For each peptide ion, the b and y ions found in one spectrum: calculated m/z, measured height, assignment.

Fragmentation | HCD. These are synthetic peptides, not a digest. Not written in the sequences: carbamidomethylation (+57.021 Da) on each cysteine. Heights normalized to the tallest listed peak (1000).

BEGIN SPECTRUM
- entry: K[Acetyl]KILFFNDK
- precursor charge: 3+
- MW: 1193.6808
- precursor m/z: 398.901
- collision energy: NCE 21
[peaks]
(147.113 | 40) y1
(262.129 | 150) y4^2
(263.192 | 60) b4^2
(299.208 | 60) b2
(335.663 | 260) y5^2
(336.726 | 120) b5^2
(376.183 | 310) y3
(392.205 | 20) y6^2
(410.260 | 30) b6^2
(412.292 | 270) b3
(512.795 | 20) y8^2
(523.251 | 1000) y4
(525.376 | 360) b4
(670.320 | 570) y5
(672.444 | 170) b5
(783.404 | 30) y6
(819.513 | 10) b6
END SPECTRUM

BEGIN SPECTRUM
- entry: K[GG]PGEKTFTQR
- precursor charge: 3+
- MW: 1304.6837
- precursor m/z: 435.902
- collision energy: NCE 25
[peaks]
(175.119 | 30) y1
(276.150 | 30) y4^2
(303.178 | 40) y2
(326.674 | 60) y5^2
(327.682 | 40) b5^2
(340.198 | 70) b2
(378.206 | 120) b6^2
(390.722 | 40) y6^2
(397.219 | 20) b3
(404.225 | 290) y3
(451.740 | 50) b7^2
(455.243 | 20) y7^2
(483.754 | 220) y8^2
(502.264 | 10) b8^2
(526.262 | 120) b4
(532.280 | 1000) y9^2
(551.294 | 340) y4
(652.341 | 210) y5
(654.357 | 190) b5
(780.436 | 20) y6
END SPECTRUM

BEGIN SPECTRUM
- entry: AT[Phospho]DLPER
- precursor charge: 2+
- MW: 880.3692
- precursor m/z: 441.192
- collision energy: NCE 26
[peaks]
(175.119 | 80) y1
(253.058 | 30) b2
(257.653 | 30) y4^2
(304.162 | 40) y2
(368.085 | 30) b3
(401.214 | 1000) y3
(514.298 | 350) y4
(629.325 | 280) y5
END SPECTRUM

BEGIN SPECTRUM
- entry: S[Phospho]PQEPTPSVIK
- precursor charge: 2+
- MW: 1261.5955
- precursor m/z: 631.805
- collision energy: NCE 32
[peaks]
(147.113 | 370) y1
(260.197 | 460) y2
(265.058 | 30) b2
(359.265 | 40) y3
(371.229 | 90) y7^2
(393.117 | 180) b3
(522.160 | 50) b4
(543.350 | 360) y5
(548.306 | 160) y10^2
(644.398 | 60) y6
(741.451 | 1000) y7
(870.493 | 710) y8
(998.552 | 80) y9
END SPECTRUM

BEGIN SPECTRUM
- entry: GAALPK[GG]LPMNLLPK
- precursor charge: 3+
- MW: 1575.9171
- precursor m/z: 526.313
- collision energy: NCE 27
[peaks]
(129.066 | 60) b2
(200.103 | 250) b3
(244.166 | 160) y2
(313.187 | 60) b4
(357.250 | 20) y3
(406.739 | 110) y7^2
(584.377 | 40) y5
(632.876 | 1000) y10^2
(652.378 | 50) b6
(689.418 | 70) y11^2
(715.417 | 30) y6
(724.937 | 10) y12^2
(765.462 | 30) b7
(812.470 | 190) y7
(925.554 | 40) y8
END SPECTRUM

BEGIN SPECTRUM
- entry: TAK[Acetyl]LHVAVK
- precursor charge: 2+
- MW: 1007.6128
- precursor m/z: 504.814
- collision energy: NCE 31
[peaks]
(147.113 | 670) y1
(173.092 | 410) b2
(246.181 | 210) y2
(297.174 | 20) b5^2
(317.218 | 360) y3
(343.198 | 550) b3
(346.708 | 70) b6^2
(382.227 | 110) b7^2
(416.287 | 310) y4
(418.771 | 1000) y7^2
(454.290 | 610) y8^2
(456.282 | 70) b4
(553.346 | 690) y5
(593.341 | 260) b5
(666.430 | 920) y6
(692.409 | 240) b6
(763.446 | 420) b7
(836.535 | 850) y7
(862.515 | 290) b8
(907.572 | 130) y8
END SPECTRUM

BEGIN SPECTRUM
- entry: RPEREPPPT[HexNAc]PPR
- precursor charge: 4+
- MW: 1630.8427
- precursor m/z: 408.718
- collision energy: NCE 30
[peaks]
(175.119 | 220) y1
(254.161 | 70) b2
(270.156 | 260) b4^2
(272.172 | 50) y2
(334.677 | 1000) b5^2
(369.224 | 290) y3
(383.204 | 520) b3
(431.730 | 150) b7^2
(480.257 | 160) b8^2
(632.320 | 50) b9^2
END SPECTRUM

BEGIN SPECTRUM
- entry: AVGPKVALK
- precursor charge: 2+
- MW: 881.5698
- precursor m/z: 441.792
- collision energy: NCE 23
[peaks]
(147.113 | 370) y1
(171.113 | 280) b2
(228.134 | 80) b3
(260.197 | 60) y2
(328.229 | 50) y6^2
(331.234 | 40) y3
(356.739 | 1000) y7^2
(406.274 | 290) y8^2
(430.302 | 30) y4
(453.282 | 50) b5
(552.350 | 50) b6
(558.397 | 10) y5
(623.388 | 180) b7
(655.450 | 150) y6
(712.472 | 960) y7
(736.472 | 440) b8
(811.540 | 20) y8
END SPECTRUM

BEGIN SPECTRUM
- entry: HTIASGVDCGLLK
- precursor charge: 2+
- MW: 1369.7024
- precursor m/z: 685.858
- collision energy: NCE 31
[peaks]
(147.113 | 190) y1
(239.114 | 1000) b2
(260.197 | 200) y2
(333.682 | 20) b7^2
(352.198 | 120) b3
(373.281 | 30) y3
(391.196 | 10) b8^2
(423.235 | 110) b4
(430.302 | 90) y4
(499.722 | 20) b10^2
(510.267 | 40) b5
(567.289 | 30) b6
(590.333 | 330) y5
(666.357 | 60) b7
(705.360 | 120) y6
(781.384 | 80) b8
(804.428 | 30) y7
(861.450 | 140) y8
(941.415 | 10) b9
(948.482 | 270) y9
(998.436 | 150) b10
(1019.519 | 420) y10
(1111.520 | 120) b11
(1132.603 | 560) y11
(1224.604 | 40) b12
(1233.651 | 280) y12
END SPECTRUM

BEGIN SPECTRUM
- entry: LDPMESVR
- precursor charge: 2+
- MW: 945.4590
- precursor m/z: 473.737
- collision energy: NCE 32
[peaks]
(175.119 | 70) y1
(229.118 | 110) b2
(274.187 | 10) y2
(359.681 | 1000) y6^2
(361.219 | 120) y3
(417.195 | 20) y7^2
(490.262 | 430) y4
(621.302 | 500) y5
(718.355 | 640) y6
(833.382 | 50) y7
END SPECTRUM

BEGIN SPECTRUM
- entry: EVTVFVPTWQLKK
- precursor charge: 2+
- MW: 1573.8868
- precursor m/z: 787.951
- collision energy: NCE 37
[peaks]
(147.113 | 50) y1
(229.118 | 290) b2
(275.208 | 80) y2
(330.166 | 290) b3
(388.292 | 110) y3
(429.234 | 110) b4
(450.769 | 80) y7^2
(516.350 | 110) y4
(576.303 | 50) b5
(702.430 | 130) y5
(772.424 | 60) b7
(803.477 | 70) y6
(900.530 | 1000) y7
(999.599 | 210) y8
(1146.667 | 230) y9
(1245.735 | 40) y10
(1346.783 | 50) y11
END SPECTRUM

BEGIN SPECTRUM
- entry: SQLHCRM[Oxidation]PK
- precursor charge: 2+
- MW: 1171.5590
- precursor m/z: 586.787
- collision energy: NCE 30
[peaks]
(147.113 | 50) y1
(216.098 | 1000) b2
(244.166 | 400) y2
(329.182 | 160) b3
(391.201 | 70) y3
(391.690 | 80) b6^2
(422.699 | 320) y6^2
(465.208 | 310) b7^2
(466.241 | 230) b4
(479.241 | 400) y7^2
(543.271 | 70) y8^2
(707.333 | 370) y5
(782.373 | 80) b6
(844.392 | 350) y6
(929.408 | 230) b7
(957.476 | 210) y7
END SPECTRUM